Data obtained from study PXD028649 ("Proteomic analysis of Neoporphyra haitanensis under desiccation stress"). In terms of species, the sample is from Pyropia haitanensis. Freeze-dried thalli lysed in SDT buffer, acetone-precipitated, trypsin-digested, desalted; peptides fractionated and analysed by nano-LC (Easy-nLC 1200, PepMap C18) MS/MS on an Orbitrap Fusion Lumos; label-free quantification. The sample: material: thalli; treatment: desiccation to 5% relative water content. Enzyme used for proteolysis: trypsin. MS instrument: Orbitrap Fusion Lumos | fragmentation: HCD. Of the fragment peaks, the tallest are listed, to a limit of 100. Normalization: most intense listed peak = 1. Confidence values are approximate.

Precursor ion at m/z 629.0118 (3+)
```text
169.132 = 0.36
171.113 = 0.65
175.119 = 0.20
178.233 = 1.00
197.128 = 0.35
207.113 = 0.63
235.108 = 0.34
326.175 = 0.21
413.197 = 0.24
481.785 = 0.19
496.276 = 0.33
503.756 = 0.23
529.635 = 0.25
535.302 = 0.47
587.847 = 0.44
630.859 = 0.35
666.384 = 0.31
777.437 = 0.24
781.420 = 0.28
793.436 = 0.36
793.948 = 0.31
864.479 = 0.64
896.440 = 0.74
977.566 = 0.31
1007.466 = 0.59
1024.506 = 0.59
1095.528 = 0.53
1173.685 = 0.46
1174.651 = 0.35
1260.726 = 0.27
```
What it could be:
#1 AVEPVESPVLSGGKPGPHK - confident, 99%
Molecular formula: C84H137N23O26; Mass error: +1.6 ppm; Matched intensity: 35%; Neutral mass: 1884.014 Da
Fragment matches:
b2: 171.113
internal VEP: 326.175
b5: 496.276
y5: 535.302
y13 2+: 630.859
y8: 777.437
y16 2+: 793.436
y9: 864.479
y10: 977.566
y12: 1173.685
y13: 1260.726